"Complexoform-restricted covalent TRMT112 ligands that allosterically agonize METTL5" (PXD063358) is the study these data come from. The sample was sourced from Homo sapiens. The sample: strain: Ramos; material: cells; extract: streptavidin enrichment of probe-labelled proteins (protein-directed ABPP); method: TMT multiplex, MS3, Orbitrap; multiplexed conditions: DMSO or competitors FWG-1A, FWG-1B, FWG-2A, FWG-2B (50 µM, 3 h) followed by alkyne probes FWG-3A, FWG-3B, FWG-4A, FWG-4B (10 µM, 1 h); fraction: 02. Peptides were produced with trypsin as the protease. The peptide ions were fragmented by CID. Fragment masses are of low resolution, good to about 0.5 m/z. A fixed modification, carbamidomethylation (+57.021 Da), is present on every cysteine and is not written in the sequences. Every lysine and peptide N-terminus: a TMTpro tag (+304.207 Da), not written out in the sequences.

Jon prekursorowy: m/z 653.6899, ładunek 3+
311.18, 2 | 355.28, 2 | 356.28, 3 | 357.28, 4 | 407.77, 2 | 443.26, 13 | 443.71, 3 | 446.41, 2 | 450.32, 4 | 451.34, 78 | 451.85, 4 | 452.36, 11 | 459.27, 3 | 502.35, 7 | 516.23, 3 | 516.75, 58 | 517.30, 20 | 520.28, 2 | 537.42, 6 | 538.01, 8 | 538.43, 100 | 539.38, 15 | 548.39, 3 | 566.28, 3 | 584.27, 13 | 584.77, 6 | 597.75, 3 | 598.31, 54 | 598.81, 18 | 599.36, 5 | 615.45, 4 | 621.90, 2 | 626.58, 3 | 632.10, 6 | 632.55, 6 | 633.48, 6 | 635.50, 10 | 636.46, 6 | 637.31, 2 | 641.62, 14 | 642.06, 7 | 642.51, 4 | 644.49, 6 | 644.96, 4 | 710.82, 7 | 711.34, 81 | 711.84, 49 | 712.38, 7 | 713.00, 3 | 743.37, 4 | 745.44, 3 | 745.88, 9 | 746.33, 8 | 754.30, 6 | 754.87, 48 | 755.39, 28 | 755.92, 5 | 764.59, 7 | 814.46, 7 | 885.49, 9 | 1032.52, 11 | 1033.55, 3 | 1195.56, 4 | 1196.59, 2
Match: YM[+15.9949]GAAAM[+15.9949]YLISK
Match probability: 99%
Close rivals: nothing close
Modifications: oxidation on M2 and oxidation on M7 | Formula: C76[13C]14H145N15[15N]4O24S2 | Calculated monoisotopic mass: 1958.0502 Da | Precursor error: -1.2 ppm | Cleavages seen: 8 of 11 | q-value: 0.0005 | Organism: Homo sapiens | Observed mass: 1958.048 Da | Order not fixed by the main ion series: Y1-M2, G3-A4
Assigned peaks: b6++ = 443.26; y1 = 451.34; b7++ = 516.75; y6++ = 538.01; y2 = 538.43; y2 13C = 539.38; b8++ = 598.31; b2 = 615.45; y9-H2O++ = 635.50; b10++ = 711.34; b4 = 743.37; b11-H2O++ = 745.88; b11++ = 754.87; y4 = 764.59; b5 = 814.46; b6 = 885.49; b7 = 1032.52; b7 13C = 1033.55; b8 = 1195.56; b8 13C = 1196.59